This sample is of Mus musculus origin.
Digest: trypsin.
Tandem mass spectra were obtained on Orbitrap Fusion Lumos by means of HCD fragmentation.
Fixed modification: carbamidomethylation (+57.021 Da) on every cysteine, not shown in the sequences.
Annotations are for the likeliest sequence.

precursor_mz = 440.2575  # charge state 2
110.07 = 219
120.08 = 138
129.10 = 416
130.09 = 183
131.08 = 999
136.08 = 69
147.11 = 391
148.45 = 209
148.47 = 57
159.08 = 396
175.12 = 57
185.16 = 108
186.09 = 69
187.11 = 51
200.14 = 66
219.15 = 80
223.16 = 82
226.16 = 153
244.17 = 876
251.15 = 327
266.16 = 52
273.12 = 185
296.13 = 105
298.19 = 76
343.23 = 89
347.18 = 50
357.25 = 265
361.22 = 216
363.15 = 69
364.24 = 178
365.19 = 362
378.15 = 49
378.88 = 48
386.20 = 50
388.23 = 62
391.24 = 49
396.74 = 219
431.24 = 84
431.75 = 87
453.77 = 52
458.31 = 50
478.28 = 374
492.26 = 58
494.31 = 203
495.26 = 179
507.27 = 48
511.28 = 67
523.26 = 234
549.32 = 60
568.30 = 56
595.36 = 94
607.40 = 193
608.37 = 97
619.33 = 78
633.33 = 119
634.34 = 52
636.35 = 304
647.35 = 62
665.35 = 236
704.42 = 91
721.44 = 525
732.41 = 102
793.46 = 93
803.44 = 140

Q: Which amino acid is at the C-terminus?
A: K = lysine.

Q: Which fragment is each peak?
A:
y(1) 147.11
y(2) 244.17
y(3) 357.25
y(4) 494.31
y(5) 607.40
y(6) 721.44
y(6)²⁺ 361.22
y(7)²⁺ 396.74
b(2) 159.08
b(3) 273.12
b(4) 386.20
b(5) 523.26
b(6) 636.35
y(1)-H2O 129.10
y(1)-NH3 130.09
y(2)-H2O 226.16
y(6)-NH3 704.42
y(7)-NH3²⁺ 388.23
b(6)-NH3 619.33
a(2) 131.08
p-NH3²⁺ 431.75
internal AN 186.09
internal LH-CO 223.16
internal LH 251.15
internal LHL 364.24
internal NLH 365.19
internal NLHL 478.28
imm H 110.07

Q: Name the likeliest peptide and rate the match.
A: SANLHLPK
Confidence: 99%

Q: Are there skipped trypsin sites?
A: Count: 0.

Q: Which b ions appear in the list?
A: b2, b3, b4, b5 and b6.

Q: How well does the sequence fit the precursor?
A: The computed m/z is 440.2560; the error is therefore +3.5 ppm.

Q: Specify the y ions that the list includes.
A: y1, y2, y3, y4, y5, y6 and y7.